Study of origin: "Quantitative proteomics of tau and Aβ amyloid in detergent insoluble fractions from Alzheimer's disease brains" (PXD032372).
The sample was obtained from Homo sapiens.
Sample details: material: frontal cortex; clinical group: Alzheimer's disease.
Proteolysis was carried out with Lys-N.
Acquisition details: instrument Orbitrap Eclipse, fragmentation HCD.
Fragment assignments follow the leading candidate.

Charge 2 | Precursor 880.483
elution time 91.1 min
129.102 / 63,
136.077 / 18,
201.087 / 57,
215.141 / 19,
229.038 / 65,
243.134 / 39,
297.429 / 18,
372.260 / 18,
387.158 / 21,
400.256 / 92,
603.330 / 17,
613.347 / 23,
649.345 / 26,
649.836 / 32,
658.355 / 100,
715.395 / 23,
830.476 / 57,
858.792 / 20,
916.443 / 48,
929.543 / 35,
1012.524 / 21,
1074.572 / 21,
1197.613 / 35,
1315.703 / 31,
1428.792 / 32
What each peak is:
201.087	y2-H2O
215.141	IE-CO internal
243.134	IE internal
372.260	a4
400.256	b4
649.345	b13-H2O^2+
649.836	b13-NH3^2+
658.355	b13^2+
830.476	b8
929.543	b9
1012.524	y10-NH3
1315.703	b13
1428.792	b14
Peptide: KASIPFSVVGSNQLIEA (good)
Elemental formula: C79H130N20O25; Intensity explained: 60%; Bond coverage: 5 of 16; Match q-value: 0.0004